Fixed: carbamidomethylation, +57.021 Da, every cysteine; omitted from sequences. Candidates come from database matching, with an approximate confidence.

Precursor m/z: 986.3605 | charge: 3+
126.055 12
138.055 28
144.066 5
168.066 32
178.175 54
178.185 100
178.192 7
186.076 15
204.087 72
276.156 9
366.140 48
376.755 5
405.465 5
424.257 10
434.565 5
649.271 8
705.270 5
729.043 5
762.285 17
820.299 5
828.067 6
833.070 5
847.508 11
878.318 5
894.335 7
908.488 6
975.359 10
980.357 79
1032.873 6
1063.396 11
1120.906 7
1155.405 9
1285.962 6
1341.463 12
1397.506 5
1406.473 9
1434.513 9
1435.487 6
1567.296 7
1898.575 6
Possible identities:
1. EEEEAEDKEDDDDRDEDEDEEDEK (confidence 0.90)
Source protein: Calreticulin (Calr, P14211)
Position in protein: 378-401
Taxon: Mus musculus
Observed mass: 2956.060 Da
Assigned peaks:
* 276.156 = y2
* 649.271 = y5
* 762.285 = y12++
* 975.359 = b16++
* 980.357 = p-H2O+++
* 1032.873 = b17++
* 1063.396 = y17++
* 1120.906 = y18++
* 1341.463 = b22++
* 1434.513 = b12

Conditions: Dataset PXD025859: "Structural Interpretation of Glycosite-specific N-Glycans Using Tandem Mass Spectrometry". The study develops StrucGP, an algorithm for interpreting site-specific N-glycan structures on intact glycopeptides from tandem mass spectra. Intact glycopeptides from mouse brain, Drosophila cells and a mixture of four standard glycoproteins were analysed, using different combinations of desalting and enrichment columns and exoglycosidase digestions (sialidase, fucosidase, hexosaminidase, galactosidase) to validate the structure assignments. The sample: organism: Mus musculus; material: brain; treatment: fucosidase. Digestion protease: trypsin. MS2 spectra: HCD, acquired on Orbitrap Fusion Lumos.